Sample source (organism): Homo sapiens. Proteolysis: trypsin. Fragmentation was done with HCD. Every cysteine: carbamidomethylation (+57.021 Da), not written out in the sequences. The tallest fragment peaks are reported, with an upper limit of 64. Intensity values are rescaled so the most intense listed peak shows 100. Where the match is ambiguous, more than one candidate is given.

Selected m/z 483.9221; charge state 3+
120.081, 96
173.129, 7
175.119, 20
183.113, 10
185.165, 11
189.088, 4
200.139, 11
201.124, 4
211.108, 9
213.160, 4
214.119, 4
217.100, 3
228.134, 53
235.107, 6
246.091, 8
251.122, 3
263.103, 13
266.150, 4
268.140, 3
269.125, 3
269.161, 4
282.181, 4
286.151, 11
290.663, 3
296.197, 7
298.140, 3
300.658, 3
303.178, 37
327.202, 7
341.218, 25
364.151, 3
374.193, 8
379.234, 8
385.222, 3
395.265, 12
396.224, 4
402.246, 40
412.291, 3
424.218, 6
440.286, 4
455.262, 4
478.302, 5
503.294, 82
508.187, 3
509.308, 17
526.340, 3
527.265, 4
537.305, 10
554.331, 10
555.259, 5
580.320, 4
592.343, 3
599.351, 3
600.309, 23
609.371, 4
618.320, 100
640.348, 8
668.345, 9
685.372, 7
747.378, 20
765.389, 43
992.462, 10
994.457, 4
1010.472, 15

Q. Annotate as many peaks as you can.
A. y_1 +R at 175.119 | y_2 +Q at 303.178 | y_3 +V at 402.246 | y_4 +T at 503.294 | y_5 +D at 618.320 | y_6 +F at 765.389 | y_9 +GGM at 1010.472 | b_2 +LN at 228.134 | b_3 +L at 341.218 | b_4 +V at 440.286 | b_6 +GG at 554.331 | b_7 +M at 685.372 | y_2-NH3 at 286.151 | y_3-NH3 at 385.222 | y_5-H2O at 600.309 | y_5-H2O^2 at 300.658 | y_6-H2O at 747.378 | y_6-H2O^2 at 374.193 | y_9-H2O at 992.462 | b_2-NH3 at 211.108 | b_6-NH3 at 537.305 | b_7-NH3 at 668.345 | a_2 at 200.139 | a_4 at 412.291 | internal TV-CO at 173.129 | internal TV-H2O at 183.113 | internal LV-CO at 185.165 | internal TV at 201.124 | internal LV at 213.160 | internal VGG at 214.119 | internal FD-CO at 235.107 | internal GGM at 246.091 | internal FD at 263.103 | internal NLV at 327.202 | internal FDT at 364.151 | immonium F at 120.081

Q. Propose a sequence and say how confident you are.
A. LNLVGGMFDTVQR
Est. probability: 99%